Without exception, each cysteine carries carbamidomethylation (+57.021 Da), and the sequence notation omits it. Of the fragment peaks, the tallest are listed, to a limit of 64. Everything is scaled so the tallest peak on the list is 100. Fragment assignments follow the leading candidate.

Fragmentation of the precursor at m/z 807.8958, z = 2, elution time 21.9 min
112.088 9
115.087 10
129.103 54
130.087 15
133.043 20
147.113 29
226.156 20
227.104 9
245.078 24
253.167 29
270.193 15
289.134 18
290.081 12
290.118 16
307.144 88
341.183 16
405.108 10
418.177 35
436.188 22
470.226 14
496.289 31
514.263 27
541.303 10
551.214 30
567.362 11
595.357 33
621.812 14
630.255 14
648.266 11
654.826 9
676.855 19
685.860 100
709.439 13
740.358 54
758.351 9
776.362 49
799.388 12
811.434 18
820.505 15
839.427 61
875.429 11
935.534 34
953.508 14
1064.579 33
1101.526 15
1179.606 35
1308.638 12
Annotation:
| m/z | ion |
|---|---|
| 147.113 | y1 |
| 307.144 | y2 |
| 436.188 | y3 |
| 551.214 | y4 |
| 776.362 | y6 |
| 875.429 | y7 |
| 1101.526 | y9 |
| 685.860 | y11^2 |
| 245.078 | b2 |
| 514.263 | b4 |
| 740.358 | b6 |
| 839.427 | b7 |
| 1064.579 | b9 |
| 1179.606 | b10 |
| 1308.638 | b11 |
| 654.826 | b11^2 |
| 129.103 | y1-H2O |
| 130.087 | y1-NH3 |
| 289.134 | y2-H2O |
| 290.118 | y2-NH3 |
| 418.177 | y3-H2O |
| 758.351 | y6-H2O |
| 676.855 | y11-H2O^2 |
| 811.434 | a7 |
| 799.388 | precursor-NH3^2 |
| 226.156 | int PK |
| 227.104 | int PE |
| 270.193 | int IR |
| 290.081 | int EC |
| 341.183 | int PKD |
| 405.108 | int DEC |
| 470.226 | int PKDE |
| 496.289 | int IRPE |
| 630.255 | int PKDEC |
| 112.088 | immonium R-NH3 |
| 133.043 | immonium C(cam) |
Top hit: EDIRPEVPKDECK
ID confidence: very strong, 99%
Close rivals: none
PTMs: only the fixed ones | Chemical formula: C67H111N19O25S | Monoisotopic mass: 1613.7719 Da | Share of listed intensity explained: 83% | Bonds covered: 8 of 12 | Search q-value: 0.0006 | Measured neutral mass: 1613.777 Da

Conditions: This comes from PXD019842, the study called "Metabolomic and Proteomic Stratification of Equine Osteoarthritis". Sample organism: Equus caballus. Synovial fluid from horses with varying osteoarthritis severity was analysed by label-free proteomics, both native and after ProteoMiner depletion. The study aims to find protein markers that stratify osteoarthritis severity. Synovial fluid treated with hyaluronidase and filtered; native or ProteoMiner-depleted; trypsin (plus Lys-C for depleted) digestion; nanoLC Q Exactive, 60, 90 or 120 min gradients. Sample details: material: synovial fluid; extract: native (no depletion). Digestion: trypsin. Acquisition was done on Q Exactive.